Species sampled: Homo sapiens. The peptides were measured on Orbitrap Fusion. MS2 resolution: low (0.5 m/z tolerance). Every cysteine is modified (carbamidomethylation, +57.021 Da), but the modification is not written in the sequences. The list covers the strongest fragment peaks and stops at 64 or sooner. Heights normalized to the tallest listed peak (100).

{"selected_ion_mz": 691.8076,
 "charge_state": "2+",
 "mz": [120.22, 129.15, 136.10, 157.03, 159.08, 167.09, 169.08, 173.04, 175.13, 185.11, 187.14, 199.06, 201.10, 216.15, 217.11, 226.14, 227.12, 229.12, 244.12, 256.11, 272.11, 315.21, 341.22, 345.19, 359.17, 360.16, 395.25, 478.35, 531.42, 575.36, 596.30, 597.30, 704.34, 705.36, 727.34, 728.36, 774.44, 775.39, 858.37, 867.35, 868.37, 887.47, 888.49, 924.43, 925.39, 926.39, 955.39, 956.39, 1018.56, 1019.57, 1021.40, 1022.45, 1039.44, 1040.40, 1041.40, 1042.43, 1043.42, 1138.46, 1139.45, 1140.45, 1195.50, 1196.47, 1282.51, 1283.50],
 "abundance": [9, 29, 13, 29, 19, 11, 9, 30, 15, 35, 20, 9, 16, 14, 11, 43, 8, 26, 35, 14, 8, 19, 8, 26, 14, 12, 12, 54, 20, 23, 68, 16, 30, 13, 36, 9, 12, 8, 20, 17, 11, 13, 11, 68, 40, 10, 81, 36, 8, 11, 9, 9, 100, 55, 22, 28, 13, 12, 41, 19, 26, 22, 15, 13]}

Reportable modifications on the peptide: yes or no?
Yes. What should be reported: a heavy SILAC label on R13.

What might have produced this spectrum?
DGAPSPMMPNEAR(+10.01)
Conf.: 99%
Alternatives: none

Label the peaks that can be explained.
m/z 167.09: y1-18
m/z 173.04: b2
m/z 185.11: y1
m/z 216.15: a3
m/z 226.14: b3-18
m/z 244.12: b3
m/z 256.11: y2
m/z 341.22: b4
m/z 478.35: y8^2
m/z 596.30: y5
m/z 597.30: y5 M+1
m/z 727.34: y6
m/z 728.36: y6 M+1
m/z 858.37: y7
m/z 955.39: y8
m/z 956.39: y8 M+1
m/z 1042.43: y9
m/z 1043.42: y9 M+1
m/z 1139.45: y10
m/z 1140.45: y10 M+1